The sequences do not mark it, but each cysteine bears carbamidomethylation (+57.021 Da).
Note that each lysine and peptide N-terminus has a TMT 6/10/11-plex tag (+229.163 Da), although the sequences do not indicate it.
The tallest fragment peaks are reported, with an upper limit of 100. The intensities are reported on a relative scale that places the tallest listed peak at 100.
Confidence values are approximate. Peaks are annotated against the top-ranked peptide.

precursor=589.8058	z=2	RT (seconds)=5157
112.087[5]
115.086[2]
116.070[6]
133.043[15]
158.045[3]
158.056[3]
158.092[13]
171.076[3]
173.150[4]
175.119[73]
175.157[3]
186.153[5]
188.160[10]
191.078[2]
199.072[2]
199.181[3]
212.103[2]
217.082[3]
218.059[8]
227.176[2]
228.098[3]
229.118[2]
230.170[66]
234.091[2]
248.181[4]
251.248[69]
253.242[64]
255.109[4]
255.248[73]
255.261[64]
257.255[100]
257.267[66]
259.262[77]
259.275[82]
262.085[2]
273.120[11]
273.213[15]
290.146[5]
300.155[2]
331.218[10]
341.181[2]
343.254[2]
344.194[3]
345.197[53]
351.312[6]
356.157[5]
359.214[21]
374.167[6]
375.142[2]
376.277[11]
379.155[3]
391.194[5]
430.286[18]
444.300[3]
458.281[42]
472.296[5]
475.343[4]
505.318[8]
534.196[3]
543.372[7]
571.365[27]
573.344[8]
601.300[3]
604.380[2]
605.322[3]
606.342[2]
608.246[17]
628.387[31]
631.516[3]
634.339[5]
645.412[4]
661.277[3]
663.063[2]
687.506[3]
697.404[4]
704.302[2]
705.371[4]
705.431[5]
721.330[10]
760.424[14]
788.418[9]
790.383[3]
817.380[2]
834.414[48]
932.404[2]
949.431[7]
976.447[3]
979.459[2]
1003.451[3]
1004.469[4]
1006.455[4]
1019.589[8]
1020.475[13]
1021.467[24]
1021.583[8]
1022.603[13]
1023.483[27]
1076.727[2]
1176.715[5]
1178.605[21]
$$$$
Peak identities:
y1: 175.119
y2: 290.146
y3: 391.194
y5: 608.246
y6: 721.330
y7: 834.414
b1: 345.197
b2: 458.281
b3: 571.365
b4: 628.387
b5: 788.418
y1-NH3: 158.092
y2-NH3: 273.120
y3-NH3: 374.167
y4-NH3: 534.196
y6-NH3: 704.302
a2: 430.286
a3: 543.372
a5: 760.424
parent: 1178.605
imm R-NH3: 112.087
imm C(cam): 133.043
tag ion: 230.170
Sequence: DLLGCTDR 0.99
Formula: C45[13C]4H84N13[15N]O17S
Monoisotopic mass: 1177.5964 Da
Precursor mass error: +0.5 ppm
Matched intensity: 34%
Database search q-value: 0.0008
Observed mass: 1177.597 Da

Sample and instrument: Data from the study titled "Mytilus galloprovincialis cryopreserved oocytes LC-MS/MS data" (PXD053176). Biological source: Mytilus galloprovincialis. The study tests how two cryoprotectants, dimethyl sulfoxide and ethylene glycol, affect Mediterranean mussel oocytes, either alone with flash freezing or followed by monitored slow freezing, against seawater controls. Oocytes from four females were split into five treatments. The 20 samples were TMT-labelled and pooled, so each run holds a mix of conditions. Sample details: material: oocytes; multiplexed conditions: seawater control, DMSO 1.5 M, ethylene glycol 1.5 M, each cryoprotectant with flash freezing or monitored slow freezing; fraction: 4. Proteins were proteolysed with trypsin. Run on LTQ Orbitrap Elite.